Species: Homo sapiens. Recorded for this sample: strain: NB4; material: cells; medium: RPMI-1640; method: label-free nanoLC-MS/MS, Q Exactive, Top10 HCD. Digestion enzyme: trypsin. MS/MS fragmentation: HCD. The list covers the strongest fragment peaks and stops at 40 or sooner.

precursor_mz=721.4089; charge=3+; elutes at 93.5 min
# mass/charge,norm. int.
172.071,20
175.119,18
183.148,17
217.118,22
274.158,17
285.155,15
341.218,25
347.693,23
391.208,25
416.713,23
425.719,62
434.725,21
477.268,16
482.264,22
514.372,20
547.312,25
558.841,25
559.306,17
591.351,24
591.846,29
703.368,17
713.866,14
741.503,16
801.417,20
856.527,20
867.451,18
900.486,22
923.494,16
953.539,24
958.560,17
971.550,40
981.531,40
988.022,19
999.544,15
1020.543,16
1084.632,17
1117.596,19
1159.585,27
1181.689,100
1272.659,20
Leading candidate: [+43.0058]-RIPHFSSLPLDDQVILLR [very strong, 99%]
Mods: carbamylation on the N-terminus
Intensity explained: 58%
Source protein: Retinoic acid receptor RXR-beta (RXRB, P28702)
Position in protein: 356-373
Assignments: 1181.689 is y10, 425.719 is b7-H2O++, 971.550 is y8, 981.531 is b8, 341.218 is internal-QVI, 391.208 is b6++, 547.312 is b4, 591.351 is y10++, 953.539 is y8-H2O, 347.693 is b5++, 482.264 is b8-H2O++, 434.725 is b7++, 856.527 is y7, 514.372 is y4, 175.119 is y1, 1084.632 is y9, 274.158 is b4++, 741.503 is y6, 477.268 is y8-H2O++